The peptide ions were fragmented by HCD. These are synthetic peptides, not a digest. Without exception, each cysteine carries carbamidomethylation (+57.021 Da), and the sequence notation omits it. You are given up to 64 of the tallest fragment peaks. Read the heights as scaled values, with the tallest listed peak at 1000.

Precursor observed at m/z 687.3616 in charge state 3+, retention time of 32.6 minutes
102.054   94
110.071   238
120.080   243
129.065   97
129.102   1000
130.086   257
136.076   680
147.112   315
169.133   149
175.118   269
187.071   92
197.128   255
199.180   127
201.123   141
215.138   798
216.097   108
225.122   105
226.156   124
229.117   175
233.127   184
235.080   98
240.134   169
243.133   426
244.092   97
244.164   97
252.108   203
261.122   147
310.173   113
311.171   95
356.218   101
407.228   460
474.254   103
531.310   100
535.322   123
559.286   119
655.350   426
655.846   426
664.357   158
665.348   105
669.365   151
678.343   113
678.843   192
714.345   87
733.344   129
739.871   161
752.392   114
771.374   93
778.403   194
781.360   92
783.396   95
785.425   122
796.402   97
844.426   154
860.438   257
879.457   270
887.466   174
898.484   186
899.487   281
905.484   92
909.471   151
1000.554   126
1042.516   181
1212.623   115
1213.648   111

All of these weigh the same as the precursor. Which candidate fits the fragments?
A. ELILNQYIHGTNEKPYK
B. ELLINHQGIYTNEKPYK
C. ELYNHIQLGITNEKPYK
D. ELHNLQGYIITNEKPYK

The answer is B, ELLINHQGIYTNEKPYK.

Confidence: 0.99
Matched peaks:
| m/z | ion |
|---|---|
| 102.054 | a1 |
| 110.071 | H immonium |
| 129.102 | y1-18 |
| 130.086 | y1-17 |
| 136.076 | Y immonium |
| 147.112 | y1 |
| 215.138 | a2 |
| 216.097 | internal TN |
| 225.122 | b2-18 |
| 226.156 | internal KP |
| 233.127 | internal PY-28 |
| 243.133 | b2 |
| 244.092 | internal NE |
| 252.108 | internal NH |
| 261.122 | internal PY |
| 310.173 | y2 |
| 356.218 | b3 |
| 407.228 | y3 |
| 535.322 | y4 |
| 664.357 | y5 |
| 778.403 | y6 |
| 796.402 | y13(2+) |
| 844.426 | y14-17(2+) |
| 879.457 | y7 |
| 887.466 | b8-18 |
| 905.484 | b8 |
| 909.471 | y15(2+) |
| 1000.554 | b9-18 |
| 1042.516 | y8 |
| 1212.623 | y10 |